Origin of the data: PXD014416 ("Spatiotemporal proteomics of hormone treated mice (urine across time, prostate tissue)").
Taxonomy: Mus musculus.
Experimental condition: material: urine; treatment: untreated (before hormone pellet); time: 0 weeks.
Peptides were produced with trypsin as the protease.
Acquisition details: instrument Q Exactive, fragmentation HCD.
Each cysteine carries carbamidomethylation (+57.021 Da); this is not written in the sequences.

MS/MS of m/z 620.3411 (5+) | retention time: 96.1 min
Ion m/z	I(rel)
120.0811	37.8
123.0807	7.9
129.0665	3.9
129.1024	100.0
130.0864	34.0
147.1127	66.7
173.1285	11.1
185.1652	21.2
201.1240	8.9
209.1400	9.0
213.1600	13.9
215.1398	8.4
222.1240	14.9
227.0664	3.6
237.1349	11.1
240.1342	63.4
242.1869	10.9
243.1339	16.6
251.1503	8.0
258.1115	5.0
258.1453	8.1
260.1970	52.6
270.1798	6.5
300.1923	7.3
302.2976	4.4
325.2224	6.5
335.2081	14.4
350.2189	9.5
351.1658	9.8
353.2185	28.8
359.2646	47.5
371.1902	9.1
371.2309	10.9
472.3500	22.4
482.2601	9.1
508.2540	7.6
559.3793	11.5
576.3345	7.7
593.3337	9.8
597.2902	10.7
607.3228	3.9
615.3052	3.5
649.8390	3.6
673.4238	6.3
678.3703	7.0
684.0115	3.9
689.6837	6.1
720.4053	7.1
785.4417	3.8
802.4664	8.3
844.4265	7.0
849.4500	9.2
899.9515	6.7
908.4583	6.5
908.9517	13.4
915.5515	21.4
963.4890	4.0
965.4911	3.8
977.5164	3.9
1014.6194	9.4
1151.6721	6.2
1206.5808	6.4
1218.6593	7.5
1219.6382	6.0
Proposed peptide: EKIEDNGNFRLFLEQIHVLENSLVLK
How sure: 0.99
Modifications: none
Elemental formula: C140H225N37O42
Calculated mass: 3096.6608 Da
Explained intensity: 81%
Backbone bonds with an ion: 13 of 25
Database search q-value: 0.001
Order taken from the database: E1-K2, E4-D5, N6-I16
Marked peaks: 147.1127 = y1, 260.1970 = y2, 359.2646 = y3, 472.3500 = y4, 559.3793 = y5, 673.4238 = y6, 802.4664 = y7, 915.5515 = y8, 1014.6194 = y9, 1151.6721 = y10, 258.1453 = b2, 371.2309 = b3, 615.3052 = b5, 129.1024 = y1-H2O, 130.0864 = y1-NH3, 242.1869 = y2-H2O, 785.4417 = y7-NH3, 240.1342 = b2-H2O, 353.2185 = b3-H2O, 482.2601 = b4-H2O, 597.2902 = b5-H2O, 844.4265 = b14-H2O^2, 908.4583 = b15-H2O^2, 908.9517 = b15-NH3^2, 965.4911 = b16-NH3^2, 173.1285 = SL-CO internal, 185.1652 = VL-CO internal, 201.1240 = SL internal, 209.1400 = HV-CO internal, 213.1600 = VL internal, 215.1398 = IE-CO internal, 237.1349 = HV internal, 243.1339 = IE internal, 251.1503 = IH internal, 300.1923 = SLV internal, 350.2189 = IHV internal, 371.1902 = LEQ internal, 508.2540 = EQIH internal, 120.0811 = imm F